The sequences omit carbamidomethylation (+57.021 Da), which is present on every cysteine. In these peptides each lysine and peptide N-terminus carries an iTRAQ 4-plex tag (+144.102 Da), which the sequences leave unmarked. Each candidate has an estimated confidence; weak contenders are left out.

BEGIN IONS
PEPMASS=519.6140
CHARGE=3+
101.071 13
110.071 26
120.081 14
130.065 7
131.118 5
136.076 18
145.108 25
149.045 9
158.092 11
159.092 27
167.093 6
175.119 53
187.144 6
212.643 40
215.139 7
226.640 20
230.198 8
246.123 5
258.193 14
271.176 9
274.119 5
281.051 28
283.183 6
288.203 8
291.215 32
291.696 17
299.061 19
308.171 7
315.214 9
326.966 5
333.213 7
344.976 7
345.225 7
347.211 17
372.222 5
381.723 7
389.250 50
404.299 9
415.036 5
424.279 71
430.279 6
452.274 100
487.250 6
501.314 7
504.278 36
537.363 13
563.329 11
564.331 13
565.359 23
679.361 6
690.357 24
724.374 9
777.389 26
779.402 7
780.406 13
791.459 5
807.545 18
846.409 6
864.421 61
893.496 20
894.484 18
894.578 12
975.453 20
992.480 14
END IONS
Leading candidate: LGHLQSSWDTLR (0.99)
Chemical formula: C66[13C]3H109N20[15N]O20
Error: -1.7 ppm
Cleavages seen: 11 of 11
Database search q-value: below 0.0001
Source protein: Spectrin beta chain, erythrocytic (Sptb, P15508)
Peak annotations: 175.119 -> y1, 288.203 -> y2, 389.250 -> y3, 504.278 -> y4, 690.357 -> y5, 777.389 -> y6, 864.421 -> y7, 992.480 -> y8, 258.193 -> b1, 315.214 -> b2, 452.274 -> b3, 226.640 -> b3^2, 565.359 -> b4, 283.183 -> b4^2, 347.211 -> b5^2, 158.092 -> y1-NH3, 271.176 -> y2-NH3, 372.222 -> y3-NH3, 487.250 -> y4-NH3, 846.409 -> y7-H2O, 975.453 -> y8-NH3, 381.723 -> b6-H2O^2, 230.198 -> a1, 424.279 -> a3, 537.363 -> a4, 187.144 -> int. TL-CO, 215.139 -> int. TL, 246.123 -> int. SW-CO, 274.119 -> int. SW, 308.171 -> int. GHL, 101.071 -> imm Q, 110.071 -> imm H, 159.092 -> imm W, 145.108 -> cleaved tag

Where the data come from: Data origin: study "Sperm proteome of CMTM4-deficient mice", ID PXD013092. This one is from Mus musculus. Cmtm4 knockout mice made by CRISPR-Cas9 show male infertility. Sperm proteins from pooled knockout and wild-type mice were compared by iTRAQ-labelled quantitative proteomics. Experimental condition: material: sperm; itraq mix: Cmtm4 knockout and wild type. The digestion used trypsin. The instrument in this experiment was Q Exactive.